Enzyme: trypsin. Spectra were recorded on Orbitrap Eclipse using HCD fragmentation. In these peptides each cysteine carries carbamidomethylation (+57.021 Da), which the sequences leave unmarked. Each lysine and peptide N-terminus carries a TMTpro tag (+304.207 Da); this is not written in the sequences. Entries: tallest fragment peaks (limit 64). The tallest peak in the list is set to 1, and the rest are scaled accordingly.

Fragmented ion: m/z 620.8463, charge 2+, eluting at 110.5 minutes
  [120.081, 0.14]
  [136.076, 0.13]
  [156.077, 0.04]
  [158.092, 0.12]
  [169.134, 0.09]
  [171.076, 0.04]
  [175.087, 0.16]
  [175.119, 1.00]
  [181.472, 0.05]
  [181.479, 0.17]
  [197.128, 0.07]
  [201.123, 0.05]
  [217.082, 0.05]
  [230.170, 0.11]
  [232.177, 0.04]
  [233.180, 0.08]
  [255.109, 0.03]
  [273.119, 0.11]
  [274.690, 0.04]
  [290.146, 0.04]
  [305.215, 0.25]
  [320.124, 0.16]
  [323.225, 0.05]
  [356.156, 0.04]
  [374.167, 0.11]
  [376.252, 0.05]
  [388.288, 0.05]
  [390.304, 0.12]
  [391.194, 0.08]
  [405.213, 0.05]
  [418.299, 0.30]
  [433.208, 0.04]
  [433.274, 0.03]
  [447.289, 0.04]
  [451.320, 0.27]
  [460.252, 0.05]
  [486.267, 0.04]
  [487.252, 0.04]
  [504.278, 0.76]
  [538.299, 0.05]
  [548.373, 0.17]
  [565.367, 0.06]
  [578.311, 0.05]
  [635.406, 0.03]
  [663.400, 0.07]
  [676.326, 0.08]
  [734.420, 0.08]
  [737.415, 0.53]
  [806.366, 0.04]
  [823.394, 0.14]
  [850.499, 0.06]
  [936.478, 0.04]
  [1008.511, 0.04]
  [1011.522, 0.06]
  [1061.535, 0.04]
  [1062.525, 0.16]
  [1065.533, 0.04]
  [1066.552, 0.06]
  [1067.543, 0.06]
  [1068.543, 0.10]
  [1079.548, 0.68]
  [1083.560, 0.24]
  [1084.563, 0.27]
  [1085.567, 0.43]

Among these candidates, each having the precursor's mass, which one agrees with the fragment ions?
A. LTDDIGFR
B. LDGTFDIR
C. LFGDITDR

LFGDITDR, choice C.

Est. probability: 0.99
Annotation: 120.081 (imm. F) | 158.092 (y1-NH3) | 175.119 (y1) | 217.082 (internal-TD) | 273.119 (y2-NH3) | 290.146 (y2) | 305.215 (cleaved tag) | 320.124 (internal-FGD) | 374.167 (y3-NH3) | 390.304 (a1) | 391.194 (y3) | 418.299 (b1) | 433.208 (internal-FGDI) | 486.267 (y4-H2O) | 487.252 (y4-NH3) | 504.278 (y4) | 565.367 (b2) | 676.326 (y6) | 737.415 (b4) | 806.366 (y7-NH3) | 823.394 (y7) | 850.499 (b5)